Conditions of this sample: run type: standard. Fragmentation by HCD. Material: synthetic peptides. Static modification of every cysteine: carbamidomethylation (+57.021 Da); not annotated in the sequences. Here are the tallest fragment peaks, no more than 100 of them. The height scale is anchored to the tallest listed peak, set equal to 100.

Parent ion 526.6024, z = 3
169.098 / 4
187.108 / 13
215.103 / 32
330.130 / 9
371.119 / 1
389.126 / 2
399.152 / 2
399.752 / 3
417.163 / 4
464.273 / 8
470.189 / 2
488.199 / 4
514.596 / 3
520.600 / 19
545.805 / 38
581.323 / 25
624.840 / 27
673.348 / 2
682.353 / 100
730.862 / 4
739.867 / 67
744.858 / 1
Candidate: VDDSAYESLGLRPR
ID confidence: almost certain, 99%
Modified residues: none
Theoretical neutral mass: 1576.7845 Da
Precursor error: +0.5 ppm
Share of listed intensity explained: 97%
Observed mass: 1576.785 Da
Residues whose order the peaks leave open: S8-R14
Peak annotations:
187.108 → a2
215.103 → b2
330.130 → b3
399.152 → b4-H2O
399.752 → y7^2
417.163 → b4
464.273 → y8^2
470.189 → b5-H2O
488.199 → b5
520.600 → p-H2O^3
545.805 → y9^2
581.323 → y10^2
624.840 → y11^2
673.348 → y12-H2O^2
682.353 → y12^2
730.862 → y13-H2O^2
739.867 → y13^2